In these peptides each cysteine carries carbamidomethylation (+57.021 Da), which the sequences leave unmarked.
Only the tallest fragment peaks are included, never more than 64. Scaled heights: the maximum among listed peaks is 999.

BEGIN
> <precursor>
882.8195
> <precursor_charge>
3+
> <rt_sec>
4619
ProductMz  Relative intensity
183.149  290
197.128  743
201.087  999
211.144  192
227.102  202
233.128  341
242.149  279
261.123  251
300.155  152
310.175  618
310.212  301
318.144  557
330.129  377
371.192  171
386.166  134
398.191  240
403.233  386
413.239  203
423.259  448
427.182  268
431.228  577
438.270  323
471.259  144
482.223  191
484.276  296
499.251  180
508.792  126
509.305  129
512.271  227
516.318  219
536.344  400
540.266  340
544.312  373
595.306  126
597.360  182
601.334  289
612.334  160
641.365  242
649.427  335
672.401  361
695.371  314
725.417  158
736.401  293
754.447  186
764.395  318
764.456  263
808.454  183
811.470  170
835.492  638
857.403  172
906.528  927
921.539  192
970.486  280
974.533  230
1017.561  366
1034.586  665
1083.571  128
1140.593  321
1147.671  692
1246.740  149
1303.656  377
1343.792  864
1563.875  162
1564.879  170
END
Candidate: AEEPLPYGLLGYPVLQAADILLYK - secure, 99%
PTMs: none | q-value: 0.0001 | Protein: Tryptophan--tRNA ligase (trpS, B5Y8P4) | Protein's organism: Coprothermobacter proteolyticus | Measured neutral mass: 2645.437 Da | Residues whose order the peaks leave open: A1-E2, P6-G8, Y23-K24
Peak assignments: y(2) at 310.175, y(3) at 423.259, y(4) at 536.344, y(5) at 649.427, y(6) at 764.456, y(7) at 835.492, y(8) at 906.528, y(9) at 1034.586, y(10) at 1147.671, y(11) at 1246.740, y(12) at 1343.792, y(12)^2 at 672.401, y(14) at 1563.875, b(2) at 201.087, b(3) at 330.129, b(4) at 427.182, b(5) at 540.266, b(8) at 857.403, b(9) at 970.486, b(10) at 1083.571, b(11) at 1140.593, b(12) at 1303.656, y(9)-NH3 at 1017.561, y(9)-H2O^2 at 508.792, a(5) at 512.271, internal-PL-CO at 183.149, internal-PV at 197.128, internal-PL at 211.144, internal-EP at 227.102, internal-PY-CO at 233.128, internal-LQ at 242.149, internal-PY at 261.123, internal-ADI at 300.155, internal-PVL at 310.212, internal-PYG at 318.144, internal-AADI at 371.192, internal-QAAD at 386.166, internal-ADIL at 413.239, internal-LPYG at 431.228, internal-PVLQ at 438.270, internal-PLPY at 471.259, internal-PVLQA at 509.305, internal-PYGLL at 544.312, internal-PYGLLG at 601.334, internal-PLPYGL at 641.365, y(14) isotope at 1564.879

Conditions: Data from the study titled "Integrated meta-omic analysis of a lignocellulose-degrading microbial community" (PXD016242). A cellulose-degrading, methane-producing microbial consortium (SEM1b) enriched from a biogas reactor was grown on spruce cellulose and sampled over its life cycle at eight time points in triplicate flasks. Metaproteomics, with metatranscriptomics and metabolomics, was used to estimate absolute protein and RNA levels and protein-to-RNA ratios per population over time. Sample details: organism: SEM1b microbial consortium (Ruminiclostridium thermocellum, Coprothermobacter proteolyticus, Methanothermobacter thermautotrophicus and others); material: cells from culture; medium: spruce cellulose medium; time: 13 h. The protease used was trypsin. The mass spectrometer used was Q Exactive, with HCD as the fragmentation method.